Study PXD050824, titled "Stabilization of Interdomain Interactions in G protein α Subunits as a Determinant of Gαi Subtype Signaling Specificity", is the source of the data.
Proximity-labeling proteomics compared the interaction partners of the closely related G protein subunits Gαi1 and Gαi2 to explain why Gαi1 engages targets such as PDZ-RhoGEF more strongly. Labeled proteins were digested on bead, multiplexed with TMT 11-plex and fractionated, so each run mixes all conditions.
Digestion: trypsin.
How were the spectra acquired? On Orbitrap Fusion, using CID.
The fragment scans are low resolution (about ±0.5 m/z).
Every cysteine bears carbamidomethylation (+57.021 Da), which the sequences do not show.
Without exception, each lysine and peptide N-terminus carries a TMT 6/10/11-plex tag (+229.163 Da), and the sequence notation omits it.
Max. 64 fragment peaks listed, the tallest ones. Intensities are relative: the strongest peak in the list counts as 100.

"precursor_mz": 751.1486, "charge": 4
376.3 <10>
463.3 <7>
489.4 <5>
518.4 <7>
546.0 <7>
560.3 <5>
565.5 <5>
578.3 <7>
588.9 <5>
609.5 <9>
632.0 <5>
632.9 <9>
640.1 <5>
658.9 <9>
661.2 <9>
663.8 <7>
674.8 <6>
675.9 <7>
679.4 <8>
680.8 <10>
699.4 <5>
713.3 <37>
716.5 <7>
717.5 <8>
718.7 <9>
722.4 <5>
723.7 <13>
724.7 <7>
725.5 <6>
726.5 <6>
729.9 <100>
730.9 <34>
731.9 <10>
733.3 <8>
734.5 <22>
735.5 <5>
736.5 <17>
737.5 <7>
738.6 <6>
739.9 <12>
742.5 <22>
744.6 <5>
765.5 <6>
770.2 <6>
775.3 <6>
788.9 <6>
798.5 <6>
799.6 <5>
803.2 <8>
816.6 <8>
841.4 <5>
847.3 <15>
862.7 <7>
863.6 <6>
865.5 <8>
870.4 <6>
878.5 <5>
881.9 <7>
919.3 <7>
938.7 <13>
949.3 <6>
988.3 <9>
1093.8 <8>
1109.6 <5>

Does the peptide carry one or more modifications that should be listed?
No.

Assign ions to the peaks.
m/z 376.3: y1
m/z 463.3: y2
m/z 578.3: y3
m/z 658.9: y12^3
m/z 679.4: y4
m/z 699.4: b5-H2O
m/z 713.3: b15^3
m/z 717.5: b5
m/z 798.5: b6-H2O
m/z 816.6: b6
m/z 865.5: y5
m/z 1093.8: y14^2
m/z 1109.6: y7

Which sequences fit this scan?
VDVSSVPDHLKEQEDWTDSK
Reliability: 0.99
Next best: none

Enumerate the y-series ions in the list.
y1, y2, y3, y4, y5, y7, y12 and y14.

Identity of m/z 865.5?
m/z: 865.5 | Ion: y5 | Description: the last 5 residues (WTDSK), charge 1+